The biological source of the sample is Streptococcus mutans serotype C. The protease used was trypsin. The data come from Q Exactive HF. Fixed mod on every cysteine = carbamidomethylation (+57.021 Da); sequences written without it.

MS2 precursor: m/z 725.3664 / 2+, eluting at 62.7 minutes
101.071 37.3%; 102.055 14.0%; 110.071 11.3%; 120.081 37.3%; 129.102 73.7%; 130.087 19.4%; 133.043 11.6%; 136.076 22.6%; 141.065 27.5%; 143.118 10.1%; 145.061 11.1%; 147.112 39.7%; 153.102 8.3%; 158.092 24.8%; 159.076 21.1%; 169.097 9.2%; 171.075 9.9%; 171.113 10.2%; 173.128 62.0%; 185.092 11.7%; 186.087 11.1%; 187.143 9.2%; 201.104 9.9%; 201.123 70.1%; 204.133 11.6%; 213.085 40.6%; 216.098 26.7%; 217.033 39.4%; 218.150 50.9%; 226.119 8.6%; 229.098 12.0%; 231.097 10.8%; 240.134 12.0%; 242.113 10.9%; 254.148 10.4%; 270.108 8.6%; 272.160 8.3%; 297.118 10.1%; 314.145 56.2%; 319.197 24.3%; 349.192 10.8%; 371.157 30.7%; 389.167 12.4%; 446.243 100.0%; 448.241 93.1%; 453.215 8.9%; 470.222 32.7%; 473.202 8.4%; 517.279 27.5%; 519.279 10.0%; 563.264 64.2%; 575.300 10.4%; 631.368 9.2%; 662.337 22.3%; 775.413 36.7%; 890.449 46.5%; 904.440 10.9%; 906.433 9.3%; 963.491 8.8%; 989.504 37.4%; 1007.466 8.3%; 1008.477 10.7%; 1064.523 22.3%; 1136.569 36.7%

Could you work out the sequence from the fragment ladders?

At charge 2+, a precursor m/z of 725.3664 gives a neutral mass of 1448.718 Da.

y series read C-terminus first; origin at water plus a proton (19.018):
y1 147.112: +128.094 = K
y2 218.150: +71.038 = A
y3 319.197: +101.047 = T
y4 448.241: +129.044 = E
y5 563.264: +115.023 = perhaps D
y6 662.337: +99.073 = V
y7 775.413: +113.076 = L/I
y8 890.449: +115.036 = D
y9 989.504: +99.055 = V
y10 1136.569: +147.065 = F
From the final y ion to the whole peptide (MH+): 313.16 = an unassigned stretch

b fragments, read from the N-terminus, starting with one proton (1.007):
b2 186.087: +185.080 = possibly A + N, or G + Q (order not shown)
b3 314.145: +128.058 = Q

What the steps support is [185.080 Da]QFVDLV[115.023 Da]ETAK; they leave the rest open. Each L may be isoleucine.

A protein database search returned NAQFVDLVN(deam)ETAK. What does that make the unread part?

185.080: NA, 185.080 by calculation
115.023: N(deam), 115.027 by calculation
Peptide mass: 1448.715 Da (calculated).

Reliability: confident
Fragment assignments: imm(Q) = 101.071, imm(E) = 102.055, imm(F) = 120.081, y1-H2O = 129.102, y1-NH3 = 130.087, y1 = 147.112, a2 = 158.092, b2 = 186.087, y2-NH3 = 201.123, int. ET-H2O = 213.085, y2 = 218.150, int. ET = 231.097, b3-NH3 = 297.118, b3 = 314.145, y3 = 319.197, y4 = 448.241, y5 = 563.264, y6 = 662.337, y7 = 775.413, y8 = 890.449, y9 = 989.504, y10 = 1136.569